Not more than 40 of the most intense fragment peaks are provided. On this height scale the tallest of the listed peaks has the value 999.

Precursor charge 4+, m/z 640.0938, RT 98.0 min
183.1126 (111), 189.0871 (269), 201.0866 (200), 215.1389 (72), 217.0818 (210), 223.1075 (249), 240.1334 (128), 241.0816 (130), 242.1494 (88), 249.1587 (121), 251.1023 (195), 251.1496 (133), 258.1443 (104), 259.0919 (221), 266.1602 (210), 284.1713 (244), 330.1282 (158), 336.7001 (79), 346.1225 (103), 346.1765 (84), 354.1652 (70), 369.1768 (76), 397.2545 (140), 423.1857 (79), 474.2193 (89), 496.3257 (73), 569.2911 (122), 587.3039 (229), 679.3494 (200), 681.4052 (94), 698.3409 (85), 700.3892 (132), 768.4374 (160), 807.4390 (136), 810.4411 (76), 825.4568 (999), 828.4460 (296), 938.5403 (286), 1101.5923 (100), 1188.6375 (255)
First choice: SEEKLIQVAEEISYLGSGQVLHK, probability 0.99
PTMs: none
Theoretical neutral mass: 2556.3435 Da
Mass error: +1.0 ppm
Intensity explained: 84%
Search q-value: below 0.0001
Measured neutral mass: 2556.346 Da
Order not fixed by the main ion series: S1-E2, V8-I12, S13-Y14, G18-Q19, H22-K23
Fragment ions:
183.1126 111 unknown
189.0871 269 a2+
201.0866 200 internal-AE
215.1389 72 unknown
217.0818 210 b2+
223.1075 249 internal-SY-CO
240.1334 128 internal-EK-H2O
241.0816 130 internal-EE-H2O
242.1494 88 internal-IQ
249.1587 121 unknown
251.1023 195 internal-SY
251.1496 133 internal-LH
258.1443 104 internal-EK
259.0919 221 internal-EE
266.1602 210 y2-H2O+
284.1713 244 y2+
330.1282 158 internal-AEE
336.7001 79 unknown
346.1225 103 b3+
346.1765 84 unknown
354.1652 70 unknown
369.1768 76 unknown
397.2545 140 y3+
423.1857 79 unknown
474.2193 89 b4+
496.3257 73 y4+
569.2911 122 b5-H2O+
587.3039 229 b5+
679.3494 200 unknown
681.4052 94 y6+
698.3409 85 unknown
700.3892 132 b6+
768.4374 160 y7+
807.4390 136 y8-H2O+
810.4411 76 b7-H2O+
825.4568 999 y8+
828.4460 296 b7+
938.5403 286 y9+
1101.5923 100 unknown
1188.6375 255 y11+

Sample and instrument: The material is from Priestia megaterium NBRC 15308 = ATCC 14581. The study examines the expression of two isoleucyl-tRNA synthetase genes (ileS1, constitutive; ileS2, stress-induced and conferring mupirocin resistance) in Priestia megaterium. Cells were grown under control conditions and with mupirocin, and their proteomes were analysed. Recorded for this sample: strain: NBRC 15308 (ATCC 14581). The digestion used trypsin. Data acquired on Q Exactive.